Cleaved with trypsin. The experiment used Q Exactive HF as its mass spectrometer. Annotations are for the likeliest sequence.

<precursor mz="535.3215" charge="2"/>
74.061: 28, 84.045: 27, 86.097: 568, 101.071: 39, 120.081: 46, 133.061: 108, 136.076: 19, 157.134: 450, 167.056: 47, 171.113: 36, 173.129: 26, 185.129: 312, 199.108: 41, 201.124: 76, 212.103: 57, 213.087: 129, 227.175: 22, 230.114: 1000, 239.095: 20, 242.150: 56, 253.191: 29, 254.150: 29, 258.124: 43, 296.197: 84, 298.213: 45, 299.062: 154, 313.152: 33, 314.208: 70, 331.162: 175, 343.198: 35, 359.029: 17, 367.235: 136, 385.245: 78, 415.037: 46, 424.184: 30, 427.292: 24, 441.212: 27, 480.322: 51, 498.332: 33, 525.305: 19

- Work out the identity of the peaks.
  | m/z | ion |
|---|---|
| 230.11 | y(2)+ |
| 86.10 | imm. L/I |
| 157.13 | a(2)+ |
| 185.13 | b(2)+ |
| 331.16 | y(3)+ |
| 367.24 | b(4)-H2O+ |
| 213.09 | y(2)-NH3+ |
| 133.06 | y(1)+ |
| 296.20 | internal-ILS-H2O |
| 385.25 | b(4)+ |
| 201.12 | internal-LS |
| 314.21 | internal-ILS |
| 212.10 | y(2)-H2O+ |
| 242.15 | internal-LQ |
| 480.32 | b(5)-H2O+ |
| 298.21 | b(3)+ |
| 199.11 | internal-TP |
| 101.07 | imm. Q |
| 171.11 | internal-TP-CO |
| 343.20 | internal-LQT |
| 498.33 | b(5)+ |
| 313.15 | y(3)-H2O+ |
| 74.06 | imm. T |
| 441.21 | y(4)-H2O+ |
| 84.05 | imm. Q-NH3 |
| 173.13 | internal-LS-CO |
| 427.29 | internal-ILSL |
| 227.18 | internal-IL |

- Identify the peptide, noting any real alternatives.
  AILSLLQTPN - 99%